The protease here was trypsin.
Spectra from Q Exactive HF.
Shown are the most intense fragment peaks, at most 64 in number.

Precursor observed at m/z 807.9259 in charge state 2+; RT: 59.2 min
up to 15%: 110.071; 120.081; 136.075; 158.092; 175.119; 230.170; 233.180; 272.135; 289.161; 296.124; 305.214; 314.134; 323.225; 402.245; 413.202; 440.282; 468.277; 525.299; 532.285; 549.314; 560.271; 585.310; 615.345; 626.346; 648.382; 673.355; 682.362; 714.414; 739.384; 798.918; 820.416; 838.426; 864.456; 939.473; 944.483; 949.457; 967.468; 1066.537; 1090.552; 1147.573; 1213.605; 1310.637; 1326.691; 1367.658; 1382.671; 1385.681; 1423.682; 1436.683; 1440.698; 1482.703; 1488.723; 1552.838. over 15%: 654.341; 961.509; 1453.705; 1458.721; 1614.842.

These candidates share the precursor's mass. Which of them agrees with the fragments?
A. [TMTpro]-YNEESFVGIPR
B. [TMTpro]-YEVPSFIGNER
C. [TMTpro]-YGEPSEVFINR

C fits best. Series b and y, matched ions: 3 for A, 3 for B and 17 for C.

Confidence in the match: confident, 99%
Peak annotations:
- imm(F), 120.081
- imm(Y), 136.075
- y1-17, 158.092
- y1, 175.119
- y2-17, 272.135
- y2, 289.161
- internal EPS-18, 296.124
- cleaved tag, 305.214
- internal EPS, 314.134
- y3, 402.245
- internal PSEV, 413.202
- a1, 440.282
- b1, 468.277
- b2, 525.299
- y4-17, 532.285
- y4, 549.314
- internal PSEVF, 560.271
- a3, 626.346
- y5, 648.382
- b3, 654.341
- internal PSEVFI, 673.355
- parent-18(2+), 798.918
- b5-18, 820.416
- b5, 838.426
- y7, 864.456
- a6, 939.473
- y8-17, 944.483
- b6-18, 949.457
- y8, 961.509
- b6, 967.468
- b7, 1066.537
- y9, 1090.552
- y10, 1147.573
- b8, 1213.605
- b9, 1326.691
- parent, 1614.842